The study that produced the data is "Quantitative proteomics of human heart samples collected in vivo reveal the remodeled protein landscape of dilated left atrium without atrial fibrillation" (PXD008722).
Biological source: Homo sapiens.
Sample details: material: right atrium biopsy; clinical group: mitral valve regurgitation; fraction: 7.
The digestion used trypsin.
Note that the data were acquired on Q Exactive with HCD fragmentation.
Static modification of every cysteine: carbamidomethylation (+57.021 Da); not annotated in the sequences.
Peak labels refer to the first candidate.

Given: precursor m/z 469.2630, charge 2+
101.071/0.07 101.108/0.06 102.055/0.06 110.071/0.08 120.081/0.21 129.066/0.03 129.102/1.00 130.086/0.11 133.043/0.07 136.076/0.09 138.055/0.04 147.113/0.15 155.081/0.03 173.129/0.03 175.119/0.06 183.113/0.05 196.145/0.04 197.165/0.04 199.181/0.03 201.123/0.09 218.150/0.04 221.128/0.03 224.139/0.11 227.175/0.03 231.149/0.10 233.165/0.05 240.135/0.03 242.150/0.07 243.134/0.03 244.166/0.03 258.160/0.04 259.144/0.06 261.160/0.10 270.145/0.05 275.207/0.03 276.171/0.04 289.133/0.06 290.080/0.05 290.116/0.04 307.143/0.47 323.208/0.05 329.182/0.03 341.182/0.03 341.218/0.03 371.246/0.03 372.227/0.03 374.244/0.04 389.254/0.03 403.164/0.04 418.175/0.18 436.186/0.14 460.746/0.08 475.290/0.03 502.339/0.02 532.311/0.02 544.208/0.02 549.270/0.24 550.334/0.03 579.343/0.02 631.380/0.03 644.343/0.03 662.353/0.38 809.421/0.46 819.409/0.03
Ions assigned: 101.11: a1 | 102.06: immonium E | 120.08: immonium F | 129.10: y1-H2O | 130.09: y1-NH3 | 133.04: immonium C(cam) | 147.11: y1 | 199.18: LL-CO internal | 227.18: LL internal | 233.17: FL-CO internal | 243.13: LE internal | 258.16: b2-H2O | 259.14: b2-NH3 | 261.16: FL internal | 276.17: b2 | 289.13: y2-H2O | 290.08: EC internal | 290.12: y2-NH3 | 307.14: y2 | 371.25: b3-H2O | 372.23: b3-NH3 | 374.24: FLL internal | 389.25: b3 | 403.16: LEC internal | 418.18: y3-H2O | 436.19: y3 | 460.75: p-NH3++ | 502.34: b4 | 549.27: y4 | 631.38: b5 | 644.34: y5-H2O | 662.35: y5 | 809.42: y6
Peptide matches: {"KFLLECK": "99%"}
Mods: only the fixed ones; Formula: C43H72N10O11S; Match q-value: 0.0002; Source protein: Eukaryotic translation initiation factor 4E-binding protein 3 (EIF4EBP3, O60516); Species: Homo sapiens; Precursor neutral mass: 936.511 Da